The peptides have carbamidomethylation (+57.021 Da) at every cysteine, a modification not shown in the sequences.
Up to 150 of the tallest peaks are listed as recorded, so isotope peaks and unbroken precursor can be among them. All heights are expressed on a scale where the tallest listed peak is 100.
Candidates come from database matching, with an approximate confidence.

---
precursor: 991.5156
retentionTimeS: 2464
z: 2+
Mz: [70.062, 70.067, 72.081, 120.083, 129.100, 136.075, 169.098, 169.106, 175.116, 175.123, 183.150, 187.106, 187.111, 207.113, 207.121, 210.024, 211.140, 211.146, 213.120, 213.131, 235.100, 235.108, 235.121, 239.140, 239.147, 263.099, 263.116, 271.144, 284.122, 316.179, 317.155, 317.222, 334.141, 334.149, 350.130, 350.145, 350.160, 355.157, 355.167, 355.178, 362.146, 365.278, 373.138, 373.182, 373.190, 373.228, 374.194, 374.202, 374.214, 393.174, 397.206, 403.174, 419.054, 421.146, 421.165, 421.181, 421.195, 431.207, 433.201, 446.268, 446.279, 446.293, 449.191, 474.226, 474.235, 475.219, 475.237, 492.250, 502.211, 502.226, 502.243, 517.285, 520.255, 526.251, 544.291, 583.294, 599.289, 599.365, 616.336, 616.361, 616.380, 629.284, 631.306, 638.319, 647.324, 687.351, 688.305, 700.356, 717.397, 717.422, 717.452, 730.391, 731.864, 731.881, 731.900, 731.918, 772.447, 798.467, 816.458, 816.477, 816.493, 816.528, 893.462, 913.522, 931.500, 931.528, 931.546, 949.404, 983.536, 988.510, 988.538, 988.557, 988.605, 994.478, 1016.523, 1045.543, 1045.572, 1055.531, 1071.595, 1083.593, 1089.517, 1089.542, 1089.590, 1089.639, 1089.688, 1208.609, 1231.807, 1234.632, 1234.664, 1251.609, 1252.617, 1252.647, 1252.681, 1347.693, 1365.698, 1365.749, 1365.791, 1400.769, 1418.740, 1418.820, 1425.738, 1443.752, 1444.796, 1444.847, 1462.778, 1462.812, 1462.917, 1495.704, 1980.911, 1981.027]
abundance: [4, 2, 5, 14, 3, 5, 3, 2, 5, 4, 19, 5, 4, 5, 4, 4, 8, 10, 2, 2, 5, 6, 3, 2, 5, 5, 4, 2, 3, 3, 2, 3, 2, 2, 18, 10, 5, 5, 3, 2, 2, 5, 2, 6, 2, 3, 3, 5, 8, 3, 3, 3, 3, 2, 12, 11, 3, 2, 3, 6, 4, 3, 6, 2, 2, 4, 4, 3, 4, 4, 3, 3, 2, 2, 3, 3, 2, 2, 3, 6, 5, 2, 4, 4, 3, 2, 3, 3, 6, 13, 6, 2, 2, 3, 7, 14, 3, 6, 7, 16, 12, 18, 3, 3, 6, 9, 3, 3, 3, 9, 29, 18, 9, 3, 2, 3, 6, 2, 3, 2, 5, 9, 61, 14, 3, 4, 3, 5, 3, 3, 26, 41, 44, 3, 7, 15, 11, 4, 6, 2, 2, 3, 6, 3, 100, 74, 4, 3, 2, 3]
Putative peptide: VSFDAPLYTGDVTGLGTIR, probability 99%
Elemental formula: C89H140N22O29; Theoretical neutral mass: 1981.0157 Da; Precursor error: +0.5 ppm; Cleavages seen: 12 of 18; From protein: GDP-mannose 4,6-dehydratase (gmd, A0ABN8UZA8); Observed mass: 1981.017 Da
Identified fragments: y1 at 175.12 | y4 at 446.27 | y6 at 616.38 | y7 at 717.42 | y8 at 816.49 | y9 at 931.53 | y10 at 988.54 | y11 at 1089.59 | y12 at 1252.65 | y13 at 1365.75 | y14 at 1462.78 | y14^2+ at 731.90 | b2 at 187.11 | b9 at 994.48 | y8-H2O at 798.47 | y9-H2O at 913.52 | y11-H2O at 1071.60 | y12-H2O at 1234.63 | y14-H2O at 1444.80 | b2-H2O at 169.10 | b5-H2O at 502.23 | b6-H2O at 599.29 | internal DAP at 284.12 | internal FDA at 334.14 | internal DAPL at 397.21 | imm(P) at 70.07 | imm(V) at 72.08 | imm(F) at 120.08 | imm(Y) at 136.08

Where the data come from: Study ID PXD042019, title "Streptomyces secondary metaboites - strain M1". Sample species: Streptomyces globisporus. Experimental condition: strain: M1 (rhizosphere isolate); material: mycelium (intracellular proteins); time: 3 days; extract: tryptic/Lys-C peptides of TCA-precipitated protein. Enzyme used for proteolysis: trypsin. Note that the instrument was TripleTOF 5600.